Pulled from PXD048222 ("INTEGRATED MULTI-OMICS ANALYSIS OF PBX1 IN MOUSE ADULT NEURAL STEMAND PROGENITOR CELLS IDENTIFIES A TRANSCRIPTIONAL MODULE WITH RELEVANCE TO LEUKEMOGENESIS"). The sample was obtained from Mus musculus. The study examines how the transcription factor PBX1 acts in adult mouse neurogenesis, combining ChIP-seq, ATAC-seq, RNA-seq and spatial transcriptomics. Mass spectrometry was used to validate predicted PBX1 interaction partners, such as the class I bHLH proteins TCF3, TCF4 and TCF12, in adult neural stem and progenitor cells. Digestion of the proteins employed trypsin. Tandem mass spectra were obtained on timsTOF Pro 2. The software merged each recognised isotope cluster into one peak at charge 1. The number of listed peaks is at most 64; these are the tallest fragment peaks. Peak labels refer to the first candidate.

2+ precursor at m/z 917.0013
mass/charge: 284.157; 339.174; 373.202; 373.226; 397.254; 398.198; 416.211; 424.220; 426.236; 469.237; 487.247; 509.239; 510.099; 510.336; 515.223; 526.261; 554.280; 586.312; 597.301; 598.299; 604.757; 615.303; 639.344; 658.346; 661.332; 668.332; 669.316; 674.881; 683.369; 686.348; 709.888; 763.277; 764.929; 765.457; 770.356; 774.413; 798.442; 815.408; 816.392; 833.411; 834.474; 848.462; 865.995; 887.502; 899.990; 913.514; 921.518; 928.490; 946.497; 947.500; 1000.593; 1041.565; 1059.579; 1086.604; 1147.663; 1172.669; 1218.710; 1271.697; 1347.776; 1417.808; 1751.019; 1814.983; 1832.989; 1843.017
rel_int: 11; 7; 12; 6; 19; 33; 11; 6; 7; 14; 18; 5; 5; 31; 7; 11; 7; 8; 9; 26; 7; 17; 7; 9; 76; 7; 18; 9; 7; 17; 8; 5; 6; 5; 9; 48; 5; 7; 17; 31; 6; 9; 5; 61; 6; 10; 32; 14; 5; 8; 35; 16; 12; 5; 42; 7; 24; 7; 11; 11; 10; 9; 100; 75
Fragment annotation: 397.254 = y_3; 510.336 = y_4; 661.332 = y_5; 774.413 = y_6; 887.502 = y_7; 1000.593 = y_8; 1147.663 = y_9; 1218.710 = y_10; 1417.808 = y_13; 416.211 = b_4; 487.247 = b_5; 615.303 = b_7; 686.348 = b_8; 833.411 = b_9; 946.497 = b_10; 1059.579 = b_11; 1172.669 = b_12; 398.198 = b_4-18; 469.237 = b_5-18; 526.261 = b_6-18; 597.301 = b_7-18; 668.332 = b_8-18; 669.316 = b_8-17; 815.408 = b_9-18; 816.392 = b_9-17; 928.490 = b_10-18; 1041.565 = b_11-18; 658.346 = a_8; 1832.989 = precursor; 515.223 = int. C[+47.9847]LLH
Putative IDs:
1. NTSLAGAAFLLLC[+47.9847]LLHK (90%)
Molecular formula: C82H137N21O24S
Precursor mass error: +0.8 ppm
Bonds covered: 10 of 16